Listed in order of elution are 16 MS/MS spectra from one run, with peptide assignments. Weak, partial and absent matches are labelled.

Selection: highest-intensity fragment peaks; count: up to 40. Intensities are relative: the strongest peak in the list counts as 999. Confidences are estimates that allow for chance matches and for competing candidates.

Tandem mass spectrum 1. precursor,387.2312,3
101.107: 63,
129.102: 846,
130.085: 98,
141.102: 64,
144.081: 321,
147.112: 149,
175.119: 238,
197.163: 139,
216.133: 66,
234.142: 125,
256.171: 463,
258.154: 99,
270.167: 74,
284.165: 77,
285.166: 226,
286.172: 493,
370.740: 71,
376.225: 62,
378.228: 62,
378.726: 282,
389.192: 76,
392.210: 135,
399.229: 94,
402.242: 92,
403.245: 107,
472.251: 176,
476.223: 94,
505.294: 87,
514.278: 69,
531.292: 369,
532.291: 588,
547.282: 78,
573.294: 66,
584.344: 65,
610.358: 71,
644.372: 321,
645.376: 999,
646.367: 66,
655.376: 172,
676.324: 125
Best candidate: RIEK(+57.02)ALSASK
Confidence: low, 40%
Matched peaks:
101.107: 63 [K immonium],
129.102: 846 [y1-H2O+],
130.085: 98 [y1-NH3+],
141.102: 64 [?],
144.081: 321 [?],
147.112: 149 [y1+],
175.119: 238 [?],
197.163: 139 [?],
216.133: 66 [y2-H2O+],
234.142: 125 [y2+],
256.171: 463 [?],
258.154: 99 [?],
270.167: 74 [?],
284.165: 77 [b4-NH3++],
285.166: 226 [?],
286.172: 493 [?],
370.740: 71 [?],
376.225: 62 [b6-NH3++],
378.228: 62 [?],
378.726: 282 [?],
389.192: 76 [?],
392.210: 135 [y4+],
399.229: 94 [b3+],
402.242: 92 [?],
403.245: 107 [?],
472.251: 176 [?],
476.223: 94 [?],
505.294: 87 [y5+],
514.278: 69 [?],
531.292: 369 [?],
532.291: 588 [?],
547.282: 78 [?],
573.294: 66 [?],
584.344: 65 [b4+],
610.358: 71 [?],
644.372: 321 [?],
645.376: 999 [?],
646.367: 66 [?],
655.376: 172 [b5+],
676.324: 125 [?]

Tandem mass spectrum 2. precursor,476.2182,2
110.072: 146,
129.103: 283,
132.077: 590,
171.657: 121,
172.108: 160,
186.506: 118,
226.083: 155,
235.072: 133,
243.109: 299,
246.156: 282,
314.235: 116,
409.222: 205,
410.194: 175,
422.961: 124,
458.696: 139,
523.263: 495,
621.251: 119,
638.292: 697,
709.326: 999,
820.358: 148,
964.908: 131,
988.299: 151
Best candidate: NQADNYGR(+14.02)
Confidence: fairly high, 90%
Explained intensity: 62%
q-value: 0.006
Taxon: Saccharomyces cerevisiae
Matched peaks:
110.072: 146 [?],
129.103: 283 [?],
132.077: 590 [?],
171.657: 121 [?],
172.108: 160 [y1-NH3+],
186.506: 118 [?],
226.083: 155 [b2-NH3+],
235.072: 133 [?],
243.109: 299 [b2+],
246.156: 282 [y2+],
314.235: 116 [?],
409.222: 205 [y3+],
410.194: 175 [y7-H2O++],
422.961: 124 [?],
458.696: 139 [?],
523.263: 495 [y4+],
621.251: 119 [?],
638.292: 697 [y5+],
709.326: 999 [y6+],
820.358: 148 [y7-NH3+],
964.908: 131 [?],
988.299: 151 [?]

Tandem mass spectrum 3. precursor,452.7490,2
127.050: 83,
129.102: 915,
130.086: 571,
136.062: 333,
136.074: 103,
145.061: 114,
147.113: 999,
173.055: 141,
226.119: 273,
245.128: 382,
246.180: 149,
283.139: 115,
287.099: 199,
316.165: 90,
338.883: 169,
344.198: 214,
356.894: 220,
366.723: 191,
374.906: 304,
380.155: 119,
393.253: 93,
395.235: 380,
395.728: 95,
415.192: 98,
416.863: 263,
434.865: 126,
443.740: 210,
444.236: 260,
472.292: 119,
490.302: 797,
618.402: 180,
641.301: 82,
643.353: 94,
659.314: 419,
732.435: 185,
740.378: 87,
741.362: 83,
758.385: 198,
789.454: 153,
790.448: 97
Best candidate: N(+0.98)GNKPFVK
Confidence: high, 98%
Explained intensity: 74%
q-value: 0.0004
Taxon: Saccharomyces cerevisiae
Matched peaks:
127.050: 83 [?],
129.102: 915 [y1-H2O+],
130.086: 571 [y1-NH3+],
136.062: 333 [?],
136.074: 103 [?],
145.061: 114 [a2+],
147.113: 999 [y1+],
173.055: 141 [b2+],
226.119: 273 [?],
245.128: 382 [int(PF)],
246.180: 149 [y2+],
283.139: 115 [?],
287.099: 199 [b3+],
316.165: 90 [?],
338.883: 169 [?],
344.198: 214 [int(PFV)],
356.894: 220 [?],
366.723: 191 [y6++],
374.906: 304 [?],
380.155: 119 [?],
393.253: 93 [y3+],
395.235: 380 [y7++],
395.728: 95 [?],
415.192: 98 [b4+],
416.863: 263 [?],
434.865: 126 [?],
443.740: 210 [parent-H2O++],
444.236: 260 [parent-NH3++],
472.292: 119 [y4-H2O+],
490.302: 797 [y4+],
618.402: 180 [y5+],
641.301: 82 [b6-H2O+],
643.353: 94 [?],
659.314: 419 [b6+],
732.435: 185 [y6+],
740.378: 87 [b7-H2O+],
741.362: 83 [b7-NH3+],
758.385: 198 [b7+],
789.454: 153 [y7+],
790.448: 97 [?]

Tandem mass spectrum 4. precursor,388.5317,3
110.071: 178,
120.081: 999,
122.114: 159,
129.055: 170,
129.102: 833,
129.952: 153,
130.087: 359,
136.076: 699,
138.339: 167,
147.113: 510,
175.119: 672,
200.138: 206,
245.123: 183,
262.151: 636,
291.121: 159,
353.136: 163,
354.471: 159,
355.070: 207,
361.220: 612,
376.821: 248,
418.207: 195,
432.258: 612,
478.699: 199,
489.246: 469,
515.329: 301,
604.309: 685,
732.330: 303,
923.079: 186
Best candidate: KSW(+15.99)AAGDAVSR
Confidence: medium, 70%
Matched peaks:
110.071: 178 [?],
120.081: 999 [?],
122.114: 159 [?],
129.055: 170 [?],
129.102: 833 [?],
129.952: 153 [?],
130.087: 359 [?],
136.076: 699 [?],
138.339: 167 [?],
147.113: 510 [?],
175.119: 672 [y1+],
200.138: 206 [?],
245.123: 183 [b4++],
262.151: 636 [y2+],
291.121: 159 [?],
353.136: 163 [?],
354.471: 159 [?],
355.070: 207 [?],
361.220: 612 [y3+],
376.821: 248 [?],
418.207: 195 [b3+],
432.258: 612 [y4+],
478.699: 199 [?],
489.246: 469 [b4+],
515.329: 301 [?],
604.309: 685 [y6+],
732.330: 303 [b7+],
923.079: 186 [?]

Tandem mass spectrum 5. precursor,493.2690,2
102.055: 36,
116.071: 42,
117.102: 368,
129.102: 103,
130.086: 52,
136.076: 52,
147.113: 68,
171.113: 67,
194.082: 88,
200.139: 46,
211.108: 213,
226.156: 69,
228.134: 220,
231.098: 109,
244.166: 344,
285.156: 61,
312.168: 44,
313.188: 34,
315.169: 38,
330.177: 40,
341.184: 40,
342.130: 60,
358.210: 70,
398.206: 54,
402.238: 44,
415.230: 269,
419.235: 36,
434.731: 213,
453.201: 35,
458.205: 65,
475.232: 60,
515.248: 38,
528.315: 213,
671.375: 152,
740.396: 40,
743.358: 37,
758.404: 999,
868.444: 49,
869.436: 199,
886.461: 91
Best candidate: VQSE(+14.02)LGNPK
Confidence: fairly high, 90%
Explained intensity: 78%
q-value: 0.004
Taxon: Saccharomyces cerevisiae
Matched peaks:
102.055: 36 [?],
116.071: 42 [?],
117.102: 368 [?],
129.102: 103 [y1-H2O+],
130.086: 52 [y1-NH3+],
136.076: 52 [?],
147.113: 68 [y1+],
171.113: 67 [int(LG)],
194.082: 88 [?],
200.139: 46 [a2+],
211.108: 213 [b2-NH3+],
226.156: 69 [y2-H2O+],
228.134: 220 [b2+],
231.098: 109 [int(SE(+14.02))],
244.166: 344 [y2+],
285.156: 61 [int(LGN)],
312.168: 44 [?],
313.188: 34 [?],
315.169: 38 [b3+],
330.177: 40 [?],
341.184: 40 [y3-NH3+],
342.130: 60 [?],
358.210: 70 [y3+],
398.206: 54 [y4-NH3+],
402.238: 44 [?],
415.230: 269 [y4+],
419.235: 36 [?],
434.731: 213 [y8-H2O++],
453.201: 35 [?],
458.205: 65 [?],
475.232: 60 [?],
515.248: 38 [?],
528.315: 213 [y5+],
671.375: 152 [y6+],
740.396: 40 [y7-H2O+],
743.358: 37 [?],
758.404: 999 [y7+],
868.444: 49 [y8-H2O+],
869.436: 199 [y8-NH3+],
886.461: 91 [y8+]

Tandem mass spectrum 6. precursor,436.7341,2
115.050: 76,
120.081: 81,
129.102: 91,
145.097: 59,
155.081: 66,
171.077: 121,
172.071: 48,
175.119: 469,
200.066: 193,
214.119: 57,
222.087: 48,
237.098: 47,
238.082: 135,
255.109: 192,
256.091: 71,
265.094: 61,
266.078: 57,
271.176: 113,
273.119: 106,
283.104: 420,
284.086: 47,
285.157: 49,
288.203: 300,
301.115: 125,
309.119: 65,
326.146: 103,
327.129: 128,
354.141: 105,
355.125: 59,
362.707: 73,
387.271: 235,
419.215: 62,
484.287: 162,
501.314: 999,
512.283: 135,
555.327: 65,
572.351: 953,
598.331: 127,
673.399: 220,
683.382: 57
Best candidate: (+27.99)-GNTANVLR
Confidence: low, 45%
Runners-up: (+27.99)-GNTANVIR (low, 45%)
Leucine and isoleucine cannot be told apart here.
Matched peaks (first sequence):
115.050: 76 [?],
120.081: 81 [?],
129.102: 91 [?],
145.097: 59 [?],
155.081: 66 [?],
171.077: 121 [?],
172.071: 48 [a2+],
175.119: 469 [y1+],
200.066: 193 [b2+],
214.119: 57 [int(NV)],
222.087: 48 [?],
237.098: 47 [?],
238.082: 135 [?],
255.109: 192 [?],
256.091: 71 [?],
265.094: 61 [?],
266.078: 57 [?],
271.176: 113 [y2-NH3+],
273.119: 106 [a3+],
283.104: 420 [b3-H2O+],
284.086: 47 [b3-NH3+],
285.157: 49 [int(ANV)],
288.203: 300 [y2+],
301.115: 125 [b3+],
309.119: 65 [?],
326.146: 103 [?],
327.129: 128 [?],
354.141: 105 [b4-H2O+],
355.125: 59 [b4-NH3+],
362.707: 73 [?],
387.271: 235 [y3+],
419.215: 62 [?],
484.287: 162 [y4-NH3+],
501.314: 999 [y4+],
512.283: 135 [?],
555.327: 65 [y5-NH3+],
572.351: 953 [y5+],
598.331: 127 [?],
673.399: 220 [y6+],
683.382: 57 [?]

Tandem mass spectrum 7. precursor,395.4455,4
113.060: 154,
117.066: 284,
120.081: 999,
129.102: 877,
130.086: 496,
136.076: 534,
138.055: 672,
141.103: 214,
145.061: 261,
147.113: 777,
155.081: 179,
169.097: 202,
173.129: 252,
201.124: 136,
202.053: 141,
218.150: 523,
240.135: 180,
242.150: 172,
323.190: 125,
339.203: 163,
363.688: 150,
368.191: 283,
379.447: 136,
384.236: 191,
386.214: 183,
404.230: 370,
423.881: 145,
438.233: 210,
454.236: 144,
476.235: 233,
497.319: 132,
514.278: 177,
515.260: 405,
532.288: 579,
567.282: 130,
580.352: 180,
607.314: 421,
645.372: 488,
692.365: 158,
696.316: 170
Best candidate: AM(+15.99)FGFKK(+57.02)EEGYAK
Confidence: very low, 35%
Runners-up: AM(+15.99)FGFK(+57.02)KEEGYAK (very low, 35%)
Too few site-determining ions to place the modification firmly.
Matched peaks (first sequence):
113.060: 154 [?],
117.066: 284 [?],
120.081: 999 [F immonium],
129.102: 877 [y1-H2O+],
130.086: 496 [y1-NH3+],
136.076: 534 [Y immonium],
138.055: 672 [?],
141.103: 214 [?],
145.061: 261 [?],
147.113: 777 [y1+],
155.081: 179 [b2-CH4SO+],
169.097: 202 [?],
173.129: 252 [?],
201.124: 136 [y2-NH3+],
202.053: 141 [?],
218.150: 523 [y2+],
240.135: 180 [?],
242.150: 172 [?],
323.190: 125 [?],
339.203: 163 [?],
363.688: 150 [?],
368.191: 283 [?],
379.447: 136 [parent-CH4SO++++],
384.236: 191 [?],
386.214: 183 [?],
404.230: 370 [?],
423.881: 145 [?],
438.233: 210 [y4+],
454.236: 144 [y11+++],
476.235: 233 [?],
497.319: 132 [?],
514.278: 177 [?],
515.260: 405 [?],
532.288: 579 [?],
567.282: 130 [y5+],
580.352: 180 [?],
607.314: 421 [y10++],
645.372: 488 [?],
692.365: 158 [?],
696.316: 170 [y6+]

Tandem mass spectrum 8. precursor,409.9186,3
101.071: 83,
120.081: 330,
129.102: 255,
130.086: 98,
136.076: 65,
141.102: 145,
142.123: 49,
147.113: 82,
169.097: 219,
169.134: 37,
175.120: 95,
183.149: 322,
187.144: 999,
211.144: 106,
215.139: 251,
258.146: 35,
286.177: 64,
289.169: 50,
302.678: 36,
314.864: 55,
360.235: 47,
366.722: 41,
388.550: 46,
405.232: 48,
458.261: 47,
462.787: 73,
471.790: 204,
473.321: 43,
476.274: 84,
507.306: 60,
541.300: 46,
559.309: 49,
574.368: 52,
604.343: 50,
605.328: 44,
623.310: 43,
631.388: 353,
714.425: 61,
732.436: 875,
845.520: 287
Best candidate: TIAPITGTIK(+57.02)R
Confidence: fairly high, 90%
Explained intensity: 73%
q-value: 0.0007
Taxon: Saccharomyces cerevisiae
Matched peaks:
101.071: 83 [?],
120.081: 330 [?],
129.102: 255 [?],
130.086: 98 [?],
136.076: 65 [?],
141.102: 145 [int(AP-CO)],
142.123: 49 [?],
147.113: 82 [?],
169.097: 219 [int(AP)],
169.134: 37 [?],
175.120: 95 [y1+],
183.149: 322 [int(PI-CO)],
187.144: 999 [a2+],
211.144: 106 [int(PI)],
215.139: 251 [b2+],
258.146: 35 [?],
286.177: 64 [b3+],
289.169: 50 [?],
302.678: 36 [?],
314.864: 55 [y8+++],
360.235: 47 [y2+],
366.722: 41 [y6++],
388.550: 46 [?],
405.232: 48 [?],
458.261: 47 [?],
462.787: 73 [y8-H2O++],
471.790: 204 [y8++],
473.321: 43 [y3+],
476.274: 84 [?],
507.306: 60 [y9++],
541.300: 46 [?],
559.309: 49 [?],
574.368: 52 [y4+],
604.343: 50 [?],
605.328: 44 [?],
623.310: 43 [?],
631.388: 353 [y5+],
714.425: 61 [y6-H2O+],
732.436: 875 [y6+],
845.520: 287 [y7+]

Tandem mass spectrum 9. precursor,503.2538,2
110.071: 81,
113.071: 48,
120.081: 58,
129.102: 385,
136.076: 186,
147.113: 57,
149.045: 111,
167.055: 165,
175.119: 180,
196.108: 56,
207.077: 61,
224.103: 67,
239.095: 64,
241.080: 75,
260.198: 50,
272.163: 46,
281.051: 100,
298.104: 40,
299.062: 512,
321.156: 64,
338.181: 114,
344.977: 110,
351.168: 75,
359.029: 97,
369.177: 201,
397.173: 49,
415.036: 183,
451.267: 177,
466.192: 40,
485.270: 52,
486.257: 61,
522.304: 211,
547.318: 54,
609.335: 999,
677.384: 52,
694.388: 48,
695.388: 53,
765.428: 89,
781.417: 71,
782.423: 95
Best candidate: EE(-18.01)GVSALYR
Confidence: low, 45%
Runners-up: E(-18.01)EGVSALYR (low, 45%)
Too few site-determining ions to place the modification firmly.
Taxon: Saccharomyces cerevisiae
Matched peaks (first sequence):
110.071: 81 [?],
113.071: 48 [?],
120.081: 58 [?],
129.102: 385 [?],
136.076: 186 [Y immonium],
147.113: 57 [?],
149.045: 111 [?],
167.055: 165 [?],
175.119: 180 [y1+],
196.108: 56 [?],
207.077: 61 [?],
224.103: 67 [?],
239.095: 64 [?],
241.080: 75 [b2+],
260.198: 50 [?],
272.163: 46 [int(SAL)],
281.051: 100 [?],
298.104: 40 [b3+],
299.062: 512 [?],
321.156: 64 [y2-NH3+],
338.181: 114 [y2+],
344.977: 110 [?],
351.168: 75 [?],
359.029: 97 [?],
369.177: 201 [a4+],
397.173: 49 [b4+],
415.036: 183 [?],
451.267: 177 [y3+],
466.192: 40 [b5-H2O+],
485.270: 52 [?],
486.257: 61 [?],
522.304: 211 [y4+],
547.318: 54 [?],
609.335: 999 [y5+],
677.384: 52 [?],
694.388: 48 [?],
695.388: 53 [?],
765.428: 89 [y7+],
781.417: 71 [?],
782.423: 95 [?]

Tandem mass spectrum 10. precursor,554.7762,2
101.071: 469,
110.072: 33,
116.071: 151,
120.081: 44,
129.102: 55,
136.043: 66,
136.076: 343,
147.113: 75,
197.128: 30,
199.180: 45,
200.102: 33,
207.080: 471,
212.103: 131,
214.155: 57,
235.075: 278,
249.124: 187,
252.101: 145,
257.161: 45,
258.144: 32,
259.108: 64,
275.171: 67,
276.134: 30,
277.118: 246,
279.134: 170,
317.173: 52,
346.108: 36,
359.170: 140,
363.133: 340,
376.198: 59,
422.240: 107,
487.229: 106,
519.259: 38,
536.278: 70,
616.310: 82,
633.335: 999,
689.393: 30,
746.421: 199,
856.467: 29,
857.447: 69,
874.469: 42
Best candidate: M(+31.99)AQIPNFQK
Confidence: fairly high, 85%
Explained intensity: 71%
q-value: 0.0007
Taxon: Saccharomyces cerevisiae
Matched peaks:
101.071: 469 [Q immonium],
110.072: 33 [?],
116.071: 151 [?],
120.081: 44 [F immonium],
129.102: 55 [y1-H2O+],
136.043: 66 [a1+],
136.076: 343 [?],
147.113: 75 [y1+],
197.128: 30 [?],
199.180: 45 [?],
200.102: 33 [int(AQ)],
207.080: 471 [a2+],
212.103: 131 [int(PN)],
214.155: 57 [?],
235.075: 278 [b2+],
249.124: 187 [?],
252.101: 145 [?],
257.161: 45 [y2-H2O+],
258.144: 32 [y2-NH3+],
259.108: 64 [?],
275.171: 67 [y2+],
276.134: 30 [int(FQ)],
277.118: 246 [?],
279.134: 170 [?],
317.173: 52 [y5++],
346.108: 36 [b3-NH3+],
359.170: 140 [int(PNF)],
363.133: 340 [b3+],
376.198: 59 [?],
422.240: 107 [y3+],
487.229: 106 [int(PNFQ)],
519.259: 38 [y4-NH3+],
536.278: 70 [y4+],
616.310: 82 [y5-NH3+],
633.335: 999 [y5+],
689.393: 30 [?],
746.421: 199 [y6+],
856.467: 29 [?],
857.447: 69 [y7-NH3+],
874.469: 42 [?]

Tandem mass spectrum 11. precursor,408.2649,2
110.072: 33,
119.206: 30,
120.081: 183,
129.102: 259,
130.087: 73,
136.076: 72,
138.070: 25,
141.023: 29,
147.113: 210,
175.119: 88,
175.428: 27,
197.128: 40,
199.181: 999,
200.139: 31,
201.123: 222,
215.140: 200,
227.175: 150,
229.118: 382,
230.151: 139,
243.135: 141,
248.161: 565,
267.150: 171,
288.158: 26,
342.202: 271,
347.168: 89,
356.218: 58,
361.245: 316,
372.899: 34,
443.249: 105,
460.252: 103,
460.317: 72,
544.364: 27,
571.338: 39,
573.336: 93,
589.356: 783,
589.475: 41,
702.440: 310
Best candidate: no reliable match

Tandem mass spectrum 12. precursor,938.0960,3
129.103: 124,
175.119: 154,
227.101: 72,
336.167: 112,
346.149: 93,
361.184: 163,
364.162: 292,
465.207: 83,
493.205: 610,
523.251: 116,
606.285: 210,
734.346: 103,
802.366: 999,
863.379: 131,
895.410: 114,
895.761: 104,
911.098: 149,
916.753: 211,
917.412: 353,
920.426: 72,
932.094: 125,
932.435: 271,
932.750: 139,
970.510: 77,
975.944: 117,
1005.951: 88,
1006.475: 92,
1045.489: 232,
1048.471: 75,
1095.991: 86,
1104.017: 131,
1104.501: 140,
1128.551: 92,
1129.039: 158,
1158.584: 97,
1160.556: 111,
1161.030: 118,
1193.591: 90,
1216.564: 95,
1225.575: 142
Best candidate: (+27.99)-TPHEIQEANSVDM(+15.99)SALKDPQTDADR
Confidence: fairly high, 85%
Explained intensity: 70%
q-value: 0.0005
Taxon: Saccharomyces cerevisiae
Matched peaks:
129.103: 124 [?],
175.119: 154 [y1+],
227.101: 72 [b2+],
336.167: 112 [a3+],
346.149: 93 [b3-H2O+],
361.184: 163 [y3+],
364.162: 292 [b3+],
465.207: 83 [a4+],
493.205: 610 [b4+],
523.251: 116 [y9++],
606.285: 210 [b5+],
734.346: 103 [b6+],
802.366: 999 [y7+],
863.379: 131 [b7+],
895.410: 114 [?],
895.761: 104 [?],
911.098: 149 [?],
916.753: 211 [?],
917.412: 353 [y8+],
920.426: 72 [?],
932.094: 125 [parent-H2O+++],
932.435: 271 [parent-NH3+++],
932.750: 139 [?],
970.510: 77 [?],
975.944: 117 [?],
1005.951: 88 [b18++],
1006.475: 92 [?],
1045.489: 232 [y9+],
1048.471: 75 [b9+],
1095.991: 86 [?],
1104.017: 131 [y20++],
1104.501: 140 [?],
1128.551: 92 [?],
1129.039: 158 [?],
1158.584: 97 [y10+],
1160.556: 111 [y21++],
1161.030: 118 [?],
1193.591: 90 [?],
1216.564: 95 [b11-H2O+],
1225.575: 142 [?]

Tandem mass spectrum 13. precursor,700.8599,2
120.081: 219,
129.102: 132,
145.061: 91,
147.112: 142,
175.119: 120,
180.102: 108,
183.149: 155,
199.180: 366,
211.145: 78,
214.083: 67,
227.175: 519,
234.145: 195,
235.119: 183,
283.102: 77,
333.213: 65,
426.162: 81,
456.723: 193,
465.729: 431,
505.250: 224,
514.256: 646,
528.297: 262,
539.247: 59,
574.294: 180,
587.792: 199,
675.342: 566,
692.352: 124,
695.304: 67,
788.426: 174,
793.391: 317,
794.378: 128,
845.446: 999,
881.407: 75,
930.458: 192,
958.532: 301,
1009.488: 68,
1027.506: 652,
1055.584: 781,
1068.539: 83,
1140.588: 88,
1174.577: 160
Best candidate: GSSNPLGITGNLDR
Confidence: high, 99%
Explained intensity: 40%
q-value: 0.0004
Matched peaks:
120.081: 219 [?],
129.102: 132 [?],
145.061: 91 [b2+],
147.112: 142 [?],
175.119: 120 [y1+],
180.102: 108 [?],
183.149: 155 [?],
199.180: 366 [?],
211.145: 78 [?],
214.083: 67 [b3-H2O+],
227.175: 519 [?],
234.145: 195 [?],
235.119: 183 [?],
283.102: 77 [?],
333.213: 65 [?],
426.162: 81 [b5-NH3+],
456.723: 193 [?],
465.729: 431 [?],
505.250: 224 [?],
514.256: 646 [?],
528.297: 262 [y10++],
539.247: 59 [b6-NH3+],
574.294: 180 [y5+],
587.792: 199 [?],
675.342: 566 [y6+],
692.352: 124 [parent-NH3++],
695.304: 67 [?],
788.426: 174 [y7+],
793.391: 317 [?],
794.378: 128 [?],
845.446: 999 [y8+],
881.407: 75 [?],
930.458: 192 [?],
958.532: 301 [y9+],
1009.488: 68 [?],
1027.506: 652 [?],
1055.584: 781 [y10+],
1068.539: 83 [?],
1140.588: 88 [?],
1174.577: 160 [?]

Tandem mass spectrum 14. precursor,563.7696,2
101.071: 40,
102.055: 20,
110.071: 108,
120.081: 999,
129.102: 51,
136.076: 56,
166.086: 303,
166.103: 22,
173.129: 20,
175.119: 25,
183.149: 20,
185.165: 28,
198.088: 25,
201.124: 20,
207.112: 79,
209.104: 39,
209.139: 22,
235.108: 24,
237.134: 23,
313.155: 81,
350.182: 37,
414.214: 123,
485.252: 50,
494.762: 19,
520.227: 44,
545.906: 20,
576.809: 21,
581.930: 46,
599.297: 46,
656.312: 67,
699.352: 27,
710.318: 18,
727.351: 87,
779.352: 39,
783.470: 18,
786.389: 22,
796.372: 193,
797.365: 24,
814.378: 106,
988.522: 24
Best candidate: YLHANGASFF
Confidence: high, 99%
Explained intensity: 81%
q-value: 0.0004
Matched peaks:
101.071: 40 [?],
102.055: 20 [?],
110.071: 108 [H immonium],
120.081: 999 [F immonium],
129.102: 51 [?],
136.076: 56 [Y immonium],
166.086: 303 [y1+],
166.103: 22 [?],
173.129: 20 [?],
175.119: 25 [?],
183.149: 20 [?],
185.165: 28 [?],
198.088: 25 [?],
201.124: 20 [?],
207.112: 79 [int(SF-CO)],
209.104: 39 [int(HA)],
209.139: 22 [?],
235.108: 24 [int(SF)],
237.134: 23 [?],
313.155: 81 [y2+],
350.182: 37 [?],
414.214: 123 [b3+],
485.252: 50 [b4+],
494.762: 19 [?],
520.227: 44 [?],
545.906: 20 [?],
576.809: 21 [?],
581.930: 46 [?],
599.297: 46 [b5+],
656.312: 67 [b6+],
699.352: 27 [a7+],
710.318: 18 [b7-NH3+],
727.351: 87 [b7+],
779.352: 39 [?],
783.470: 18 [?],
786.389: 22 [a8+],
796.372: 193 [b8-H2O+],
797.365: 24 [b8-NH3+],
814.378: 106 [b8+],
988.522: 24 [?]

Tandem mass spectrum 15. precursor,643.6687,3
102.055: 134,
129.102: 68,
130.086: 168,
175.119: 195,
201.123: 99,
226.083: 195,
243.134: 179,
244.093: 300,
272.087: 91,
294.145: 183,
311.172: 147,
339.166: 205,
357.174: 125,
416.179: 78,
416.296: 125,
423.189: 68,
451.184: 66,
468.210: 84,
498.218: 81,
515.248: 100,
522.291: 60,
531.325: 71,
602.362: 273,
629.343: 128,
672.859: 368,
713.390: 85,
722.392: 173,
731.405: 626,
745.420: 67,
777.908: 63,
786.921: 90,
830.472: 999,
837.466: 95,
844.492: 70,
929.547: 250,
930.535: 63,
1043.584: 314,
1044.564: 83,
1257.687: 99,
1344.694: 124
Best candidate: unknown

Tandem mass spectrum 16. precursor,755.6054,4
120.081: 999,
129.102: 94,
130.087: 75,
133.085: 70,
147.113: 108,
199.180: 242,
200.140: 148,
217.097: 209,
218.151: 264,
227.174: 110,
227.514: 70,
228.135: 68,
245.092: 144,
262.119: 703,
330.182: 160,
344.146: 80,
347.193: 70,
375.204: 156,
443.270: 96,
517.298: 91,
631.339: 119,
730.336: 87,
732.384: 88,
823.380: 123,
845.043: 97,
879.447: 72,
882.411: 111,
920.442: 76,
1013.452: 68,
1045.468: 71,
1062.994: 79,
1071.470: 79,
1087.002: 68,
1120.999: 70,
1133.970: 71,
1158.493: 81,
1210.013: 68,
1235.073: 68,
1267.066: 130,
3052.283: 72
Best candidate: FNILLDDVSITYM(+15.99)TFSPEFTNAVEAK + a calcium ion in place of two protons (+37.947 Da) (site open)
Confidence: low, 40%
Matched peaks:
120.081: 999 [F immonium],
129.102: 94 [y1-H2O+],
130.087: 75 [y1-NH3+],
133.085: 70 [?],
147.113: 108 [y1+],
199.180: 242 [int(IL-CO)],
200.140: 148 [y2-H2O+],
217.097: 209 [?],
218.151: 264 [y2+],
227.174: 110 [int(IL)],
227.514: 70 [?],
228.135: 68 [int(NI)],
245.092: 144 [b2-NH3+],
262.119: 703 [b2+],
330.182: 160 [?],
344.146: 80 [int(LDD)],
347.193: 70 [y3+],
375.204: 156 [b3+],
443.270: 96 [?],
517.298: 91 [y5+],
631.339: 119 [y6+],
730.336: 87 [?],
732.384: 88 [y7+],
823.380: 123 [?],
845.043: 97 [?],
879.447: 72 [y8+],
882.411: 111 [?],
920.442: 76 [?],
1013.452: 68 [y18-CH4SO++],
1045.468: 71 [y18++],
1062.994: 79 [?],
1071.470: 79 [?],
1087.002: 68 [?],
1120.999: 70 [?],
1133.970: 71 [?],
1158.493: 81 [?],
1210.013: 68 [y21++],
1235.073: 68 [?],
1267.066: 130 [?],
3052.283: 72 [?]

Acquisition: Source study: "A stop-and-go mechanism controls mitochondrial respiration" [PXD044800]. The sample was prepared from Saccharomyces cerevisiae. Conditions of this sample: material: mitochondria. The sample was digested using trypsin. Instrument used: Orbitrap Exploris 480.